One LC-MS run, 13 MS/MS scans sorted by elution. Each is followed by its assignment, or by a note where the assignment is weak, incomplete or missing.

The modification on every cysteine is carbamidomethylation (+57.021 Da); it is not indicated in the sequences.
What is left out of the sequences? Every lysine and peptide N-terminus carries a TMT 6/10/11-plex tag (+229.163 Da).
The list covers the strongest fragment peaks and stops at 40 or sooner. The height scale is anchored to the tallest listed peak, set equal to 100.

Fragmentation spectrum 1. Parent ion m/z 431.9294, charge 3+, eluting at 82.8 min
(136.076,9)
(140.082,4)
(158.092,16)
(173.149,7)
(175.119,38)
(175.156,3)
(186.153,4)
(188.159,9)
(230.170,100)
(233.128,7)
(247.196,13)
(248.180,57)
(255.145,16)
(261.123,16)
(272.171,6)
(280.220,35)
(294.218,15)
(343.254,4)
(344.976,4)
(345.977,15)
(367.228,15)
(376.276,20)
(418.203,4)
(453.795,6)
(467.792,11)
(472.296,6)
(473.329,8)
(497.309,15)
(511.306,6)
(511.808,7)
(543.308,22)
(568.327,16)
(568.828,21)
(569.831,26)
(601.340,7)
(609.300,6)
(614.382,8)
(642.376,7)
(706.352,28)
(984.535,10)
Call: KPYSSPR as its M+1 isotope
Match confidence: 99%
Calculated monoisotopic mass: 1291.7654 Da | Residues the ladder does not order: Y3-S4
Annotation: 175.119 y1, 272.171 y2, 609.300 y5, 706.352 y6, 294.218 b1++, 467.792 b4++, 511.306 b5++, 158.092 y1-NH3, 255.145 y2-NH3, 136.076 imm(Y), 230.170 intact tag, 511.808 b5++ isotope

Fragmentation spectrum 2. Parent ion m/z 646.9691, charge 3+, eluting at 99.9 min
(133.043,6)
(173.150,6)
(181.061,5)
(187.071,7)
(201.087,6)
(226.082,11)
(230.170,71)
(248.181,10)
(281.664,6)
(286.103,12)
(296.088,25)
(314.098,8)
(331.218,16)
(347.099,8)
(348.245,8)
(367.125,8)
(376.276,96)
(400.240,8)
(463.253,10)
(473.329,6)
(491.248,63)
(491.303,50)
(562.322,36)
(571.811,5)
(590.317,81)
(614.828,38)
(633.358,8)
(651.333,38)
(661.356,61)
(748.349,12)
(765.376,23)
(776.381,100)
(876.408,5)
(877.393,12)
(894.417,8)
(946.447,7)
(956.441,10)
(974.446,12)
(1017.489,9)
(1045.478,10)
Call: TCVADES(-18.01)AENCDK
Match confidence: 50%
Close rivals: TCVADE(-18.01)SAENCDK (40%)
Positional isomers that this scan does not fully resolve.
Annotation, assuming the first: 376.276 y1, 491.303 y2, 651.333 y3, 765.376 y4, 894.417 y5, 331.218 b1, 491.248 b2, 590.317 b3, 661.356 b4, 776.381 b5, 974.446 b7, 1045.478 b8, 748.349 y4-NH3, 876.408 y5-H2O, 877.393 y5-NH3, 956.441 b7-H2O, 463.253 a2, 562.322 a3, 633.358 a4, 946.447 a7, 1017.489 a8, 187.071 internal AD, 201.087 internal AE, 296.088 internal DES(-18.01)-H2O, 314.098 internal DES(-18.01), 133.043 imm(C(cam)), 230.170 intact tag

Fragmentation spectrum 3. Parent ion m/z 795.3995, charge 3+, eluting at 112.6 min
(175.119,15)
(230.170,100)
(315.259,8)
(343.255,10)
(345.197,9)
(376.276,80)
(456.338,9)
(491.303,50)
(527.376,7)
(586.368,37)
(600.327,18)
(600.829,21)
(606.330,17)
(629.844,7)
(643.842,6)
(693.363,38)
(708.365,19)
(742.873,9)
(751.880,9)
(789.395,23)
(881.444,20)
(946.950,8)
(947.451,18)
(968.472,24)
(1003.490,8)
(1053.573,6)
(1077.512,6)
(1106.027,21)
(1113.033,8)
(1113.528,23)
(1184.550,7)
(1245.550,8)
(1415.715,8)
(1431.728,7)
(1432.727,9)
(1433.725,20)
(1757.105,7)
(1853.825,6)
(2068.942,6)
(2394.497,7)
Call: LLAREEEESESSTSDDK as its M+1 isotope
Match confidence: 99%
Calculated monoisotopic mass: 2382.1804 Da | Residues the ladder does not order: R4-E8, S12-T13
Annotation: 376.276 y1, 491.303 y2, 606.330 y3, 693.363 y4, 881.444 y6, 968.472 y7, 1184.550 y9, 343.255 b1, 456.338 b2, 527.376 b3, 600.327 b8++, 643.842 b9++, 1415.715 b10, 708.365 b10++, 751.880 b11++, 946.950 b15++, 1053.573 b7-NH3, 742.873 b11-H2O++, 315.259 a1, 789.395 p-NH3+++, 230.170 intact tag, 600.829 b8++ isotope, 947.451 b15++ isotope

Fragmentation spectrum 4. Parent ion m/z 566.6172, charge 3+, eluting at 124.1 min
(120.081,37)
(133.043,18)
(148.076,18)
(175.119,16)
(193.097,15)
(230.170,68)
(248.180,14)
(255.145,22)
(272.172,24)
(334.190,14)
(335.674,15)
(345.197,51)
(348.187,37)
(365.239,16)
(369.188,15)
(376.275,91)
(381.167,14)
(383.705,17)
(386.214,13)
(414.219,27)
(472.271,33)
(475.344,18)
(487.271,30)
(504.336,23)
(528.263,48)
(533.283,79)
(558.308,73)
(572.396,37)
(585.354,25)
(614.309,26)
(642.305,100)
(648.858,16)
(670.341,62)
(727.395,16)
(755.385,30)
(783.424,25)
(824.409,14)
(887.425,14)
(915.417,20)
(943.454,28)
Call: DS(-18.01)NNLCLHFNPR
Match confidence: 90%
Calculated monoisotopic mass: 1696.8307 Da | Residues the ladder does not order: none
Annotation: 175.119 y1, 272.172 y2, 386.214 y3, 533.283 y4, 670.341 y5, 335.674 y5++, 783.424 y6, 943.454 y7, 345.197 b1, 414.219 b2, 528.263 b3, 642.305 b4, 755.385 b5, 915.417 b6, 255.145 y2-NH3, 369.188 y3-NH3, 383.705 y6-NH3++, 614.309 a4, 727.395 a5, 887.425 a6, 120.081 imm(F), 133.043 imm(C(cam)), 230.170 intact tag

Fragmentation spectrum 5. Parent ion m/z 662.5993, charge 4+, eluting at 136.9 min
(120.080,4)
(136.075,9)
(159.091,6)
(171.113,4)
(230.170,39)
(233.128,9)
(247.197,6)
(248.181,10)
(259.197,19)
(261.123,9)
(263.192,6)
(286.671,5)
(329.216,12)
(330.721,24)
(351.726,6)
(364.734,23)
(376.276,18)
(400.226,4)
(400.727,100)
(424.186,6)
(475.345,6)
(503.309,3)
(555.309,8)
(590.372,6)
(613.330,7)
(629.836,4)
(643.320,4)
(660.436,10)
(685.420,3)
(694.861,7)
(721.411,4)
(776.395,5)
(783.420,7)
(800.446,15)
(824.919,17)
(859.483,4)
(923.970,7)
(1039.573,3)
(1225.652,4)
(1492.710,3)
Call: REGIDPTPYYWYTDQRK as its M+1 isotope
Match confidence: 99%
Calculated monoisotopic mass: 2645.3644 Da | Residues the ladder does not order: R1-G3, P6-T7, Y12-D14, Q15-R16
Annotation: 376.276 y1, 660.436 y3, 330.721 y3++, 1039.573 y6, 1225.652 y7, 613.330 y7++, 694.861 y8++, 776.395 y9++, 824.919 y10++, 923.970 y12++, 286.671 b3++, 685.420 b4, 800.446 b5, 400.727 b5++, 629.836 b9++, 859.483 y5-NH3, 555.309 b3-NH3, 783.420 b5-NH3, 171.113 internal GI, 233.128 internal PY-CO, 261.123 internal PY, 424.186 internal PYY, 136.075 imm(Y), 159.091 imm(W), 230.170 intact tag

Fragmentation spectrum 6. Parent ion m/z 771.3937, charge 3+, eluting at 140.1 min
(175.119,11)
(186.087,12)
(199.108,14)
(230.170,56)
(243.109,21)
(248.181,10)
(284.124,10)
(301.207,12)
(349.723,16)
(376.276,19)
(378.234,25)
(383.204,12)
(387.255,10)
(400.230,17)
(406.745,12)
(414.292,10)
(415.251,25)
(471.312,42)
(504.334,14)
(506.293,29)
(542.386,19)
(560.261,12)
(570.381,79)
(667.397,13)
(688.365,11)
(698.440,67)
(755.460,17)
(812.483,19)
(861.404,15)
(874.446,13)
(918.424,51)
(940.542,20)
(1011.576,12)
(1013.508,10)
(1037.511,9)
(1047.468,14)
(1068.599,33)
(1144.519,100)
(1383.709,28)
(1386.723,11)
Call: ALGVQGGQAGVPEGPGFCPQR as its M+1 isotope
Match confidence: 90%
Calculated monoisotopic mass: 2310.1742 Da | Residues the ladder does not order: P15-F17, P19-Q20
Annotation: 175.119 y1, 400.230 y3, 560.261 y4, 861.404 y7, 918.424 y8, 1047.468 y9, 1144.519 y10, 301.207 b1, 414.292 b2, 471.312 b3, 570.381 b4, 698.440 b5, 755.460 b6, 812.483 b7, 940.542 b8, 1011.576 b9, 1068.599 b10, 383.204 y3-NH3, 542.386 a4, 186.087 internal QG, 243.109 internal QGG, 284.124 internal PEG, 230.170 intact tag

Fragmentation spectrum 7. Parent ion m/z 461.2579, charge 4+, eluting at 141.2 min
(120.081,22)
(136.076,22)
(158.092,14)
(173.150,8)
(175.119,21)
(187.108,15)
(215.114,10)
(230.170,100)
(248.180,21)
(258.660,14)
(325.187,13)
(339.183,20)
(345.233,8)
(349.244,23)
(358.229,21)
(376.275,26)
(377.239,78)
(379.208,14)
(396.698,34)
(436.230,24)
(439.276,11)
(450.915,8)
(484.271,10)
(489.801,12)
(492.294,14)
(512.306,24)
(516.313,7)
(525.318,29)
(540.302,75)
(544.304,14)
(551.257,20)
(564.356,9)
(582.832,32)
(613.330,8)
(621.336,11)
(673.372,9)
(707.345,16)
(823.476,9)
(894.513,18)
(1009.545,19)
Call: FYHDAKEIFGR as its M+1 isotope
Match confidence: 99%
Calculated monoisotopic mass: 1840.0037 Da | Residues the ladder does not order: F9-G10
Annotation: 175.119 y1, 379.208 y3, 492.294 y4, 621.336 y5, 489.801 y6++, 525.318 y7++, 582.832 y8++, 377.239 b1, 540.302 b2, 339.183 b3++, 396.698 b4++, 158.092 y1-NH3, 215.114 y2-NH3, 516.313 y7-H2O++, 349.244 a1, 512.306 a2, 673.372 internal DAKE, 120.081 imm(F), 136.076 imm(Y), 230.170 intact tag

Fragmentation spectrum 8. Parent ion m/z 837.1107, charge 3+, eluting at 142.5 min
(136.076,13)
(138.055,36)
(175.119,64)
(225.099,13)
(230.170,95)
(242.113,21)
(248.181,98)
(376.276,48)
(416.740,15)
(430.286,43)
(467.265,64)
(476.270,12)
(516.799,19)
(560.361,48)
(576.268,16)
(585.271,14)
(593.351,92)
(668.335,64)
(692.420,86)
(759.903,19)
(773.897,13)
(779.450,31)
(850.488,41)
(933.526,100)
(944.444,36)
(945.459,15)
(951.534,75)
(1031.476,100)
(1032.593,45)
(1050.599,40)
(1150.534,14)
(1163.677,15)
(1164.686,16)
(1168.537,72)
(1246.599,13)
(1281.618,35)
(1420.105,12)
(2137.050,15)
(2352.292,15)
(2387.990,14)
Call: SLYVSATVILHSGSDM(+15.99)VQAER as its M+1 isotope
Match confidence: 90%
Calculated monoisotopic mass: 2507.2893 Da | Residues the ladder does not order: S1-L2, I9-E20
Annotation: 175.119 y1, 430.286 b2, 593.351 b3, 692.420 b4, 779.450 b5, 850.488 b6, 951.534 b7, 1050.599 b8, 944.444 y9-CH4SO, 1031.476 y10-CH4SO, 1168.537 y11-CH4SO, 1281.618 y12-CH4SO, 933.526 b7-H2O, 1032.593 b8-H2O, 225.099 internal HS, 136.076 imm(Y), 230.170 intact tag

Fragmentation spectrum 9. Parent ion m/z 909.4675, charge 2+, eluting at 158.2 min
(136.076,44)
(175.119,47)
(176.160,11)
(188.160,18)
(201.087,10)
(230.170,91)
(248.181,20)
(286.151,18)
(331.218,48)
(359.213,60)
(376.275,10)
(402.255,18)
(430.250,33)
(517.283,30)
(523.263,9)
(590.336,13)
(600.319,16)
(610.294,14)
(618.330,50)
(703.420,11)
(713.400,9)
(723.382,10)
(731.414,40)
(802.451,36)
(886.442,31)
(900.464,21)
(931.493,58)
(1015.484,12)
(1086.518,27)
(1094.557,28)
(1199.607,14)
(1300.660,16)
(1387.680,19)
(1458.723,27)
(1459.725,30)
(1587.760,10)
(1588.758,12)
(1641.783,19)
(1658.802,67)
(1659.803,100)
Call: EASTIAEYISGYQR as its M+1 isotope
Match confidence: 99%
Calculated monoisotopic mass: 1815.9206 Da | Residues the ladder does not order: G11-Q13
Annotation: 175.119 y1, 523.263 y4, 610.294 y5, 723.382 y6, 886.442 y7, 1015.484 y8, 1086.518 y9, 1199.607 y10, 1300.660 y11, 1387.680 y12, 1458.723 y13, 359.213 b1, 430.250 b2, 517.283 b3, 618.330 b4, 731.414 b5, 802.451 b6, 931.493 b7, 1094.557 b8, 286.151 y2-NH3, 600.319 b4-H2O, 713.400 b5-H2O, 331.218 a1, 402.255 a2, 590.336 a4, 703.420 a5, 201.087 internal AE, 136.076 imm(Y), 230.170 intact tag, 1459.725 y13 isotope

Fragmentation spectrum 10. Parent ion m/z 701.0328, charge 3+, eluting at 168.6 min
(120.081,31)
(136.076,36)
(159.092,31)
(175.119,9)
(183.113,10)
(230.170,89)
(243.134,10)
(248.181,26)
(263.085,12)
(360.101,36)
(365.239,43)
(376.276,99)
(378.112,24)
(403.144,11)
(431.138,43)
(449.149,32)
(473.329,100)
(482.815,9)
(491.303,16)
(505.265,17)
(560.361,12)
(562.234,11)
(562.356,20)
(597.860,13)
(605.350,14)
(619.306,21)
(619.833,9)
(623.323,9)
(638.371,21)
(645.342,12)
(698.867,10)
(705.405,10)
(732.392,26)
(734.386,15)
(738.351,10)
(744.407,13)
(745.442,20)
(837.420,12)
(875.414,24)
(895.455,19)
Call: CAGTIYLWNWNDK as its M+2 isotope
Match confidence: 98%
Calculated monoisotopic mass: 2098.0712 Da | Residues the ladder does not order: C1-T4, L7-W10
Annotation: 376.276 y1, 491.303 y2, 605.350 y3, 619.306 b4, 732.392 b5, 895.455 b6, 136.076 imm(Y), 159.092 imm(W), 230.170 intact tag

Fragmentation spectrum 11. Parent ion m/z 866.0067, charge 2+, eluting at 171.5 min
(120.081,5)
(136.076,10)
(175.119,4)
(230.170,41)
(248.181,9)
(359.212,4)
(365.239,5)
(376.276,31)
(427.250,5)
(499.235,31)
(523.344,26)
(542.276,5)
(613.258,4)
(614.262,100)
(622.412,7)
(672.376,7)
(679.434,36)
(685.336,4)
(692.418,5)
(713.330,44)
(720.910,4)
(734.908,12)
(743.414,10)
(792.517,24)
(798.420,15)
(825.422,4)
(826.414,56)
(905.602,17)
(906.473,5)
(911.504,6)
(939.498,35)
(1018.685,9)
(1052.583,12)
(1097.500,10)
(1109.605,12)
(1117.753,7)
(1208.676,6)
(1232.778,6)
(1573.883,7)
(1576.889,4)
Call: DGD(-18.01)DVIIIGVFK
Match confidence: 45%
Close rivals: D(-18.01)GDDVIIIGVFK (45%)
Positional isomers that this scan does not fully resolve.
Annotation, assuming the first: 376.276 y1, 523.344 y2, 622.412 y3, 679.434 y4, 792.517 y5, 905.602 y6, 1018.685 y7, 1117.753 y8, 1232.778 y9, 499.235 b3, 614.262 b4, 713.330 b5, 826.414 b6, 939.498 b7, 1052.583 b8, 1109.605 b9, 1208.676 b10, 685.336 a5, 798.420 a6, 911.504 a7, 120.081 imm(F), 230.170 intact tag

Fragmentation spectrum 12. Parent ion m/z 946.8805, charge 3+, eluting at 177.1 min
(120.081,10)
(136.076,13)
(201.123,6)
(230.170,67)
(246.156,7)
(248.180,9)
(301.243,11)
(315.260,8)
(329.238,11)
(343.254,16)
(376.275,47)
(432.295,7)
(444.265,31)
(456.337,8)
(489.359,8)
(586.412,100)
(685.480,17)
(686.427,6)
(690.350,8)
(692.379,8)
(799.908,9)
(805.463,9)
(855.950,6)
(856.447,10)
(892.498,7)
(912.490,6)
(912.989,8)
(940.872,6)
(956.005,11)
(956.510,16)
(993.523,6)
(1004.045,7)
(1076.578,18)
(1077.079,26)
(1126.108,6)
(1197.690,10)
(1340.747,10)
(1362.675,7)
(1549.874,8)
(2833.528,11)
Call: VDFTLSSERDFALLSLQVPLK as its M+2 isotope
Match confidence: 99%
Calculated monoisotopic mass: 2835.6152 Da | Residues the ladder does not order: F3-T4, S7-D10, F11-L13, L16-Q17
Annotation: 376.275 y1, 489.359 y2, 586.412 y3, 685.480 y4, 329.238 b1, 444.265 b2, 692.379 b4, 805.463 b5, 892.498 b6, 690.350 b10++, 855.950 b13++, 912.490 b14++, 956.005 b15++, 1076.578 b17++, 1126.108 b18++, 1362.675 b10-NH3, 301.243 a1, 201.123 internal LS, 120.081 imm(F), 230.170 intact tag, 856.447 b13++ isotope, 912.989 b14++ isotope, 956.510 b15++ isotope, 1077.079 b17++ isotope

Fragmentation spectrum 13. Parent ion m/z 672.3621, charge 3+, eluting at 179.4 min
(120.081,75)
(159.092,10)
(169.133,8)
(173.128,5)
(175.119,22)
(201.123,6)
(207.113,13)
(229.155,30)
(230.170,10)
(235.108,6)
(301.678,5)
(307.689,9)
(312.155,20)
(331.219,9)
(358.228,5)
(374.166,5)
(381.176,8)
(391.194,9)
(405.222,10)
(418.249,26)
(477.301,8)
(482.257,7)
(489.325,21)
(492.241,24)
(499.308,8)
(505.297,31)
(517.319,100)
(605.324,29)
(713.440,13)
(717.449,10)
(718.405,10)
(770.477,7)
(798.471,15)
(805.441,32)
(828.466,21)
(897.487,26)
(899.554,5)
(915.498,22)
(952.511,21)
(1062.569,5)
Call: TSVPVDSFFSLLTSER as its M+1 isotope
Match confidence: 99%
Calculated monoisotopic mass: 2013.0622 Da | Residues the ladder does not order: P4-V5, S14-E15
Annotation: 175.119 y1, 391.194 y3, 492.241 y4, 605.324 y5, 718.405 y6, 805.441 y7, 952.511 y8, 331.219 b1, 418.249 b2, 517.319 b3, 713.440 b5, 828.466 b6, 915.498 b7, 1062.569 b8, 374.166 y3-NH3, 499.308 b3-H2O, 897.487 b7-H2O, 489.325 a3, 173.128 internal SL-CO, 201.123 internal SL, 207.113 internal SF-CO, 235.108 internal SF, 312.155 internal PVD, 120.081 imm(F), 230.170 intact tag

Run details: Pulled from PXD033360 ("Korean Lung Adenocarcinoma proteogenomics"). The sample material stems from Homo sapiens. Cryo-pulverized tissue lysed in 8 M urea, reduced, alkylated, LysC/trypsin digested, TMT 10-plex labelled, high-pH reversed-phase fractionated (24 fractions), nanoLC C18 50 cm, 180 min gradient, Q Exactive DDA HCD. Recorded for this sample: material: lung tissue; clinical group: never-smoker lung adenocarcinoma without EGFR or ALK alteration; extract: tryptic peptides, high-pH reversed-phase fraction, global proteome; fraction: 18. Proteolysis: trypsin. Mass spectrometer: Q Exactive. Fragmentation method: HCD.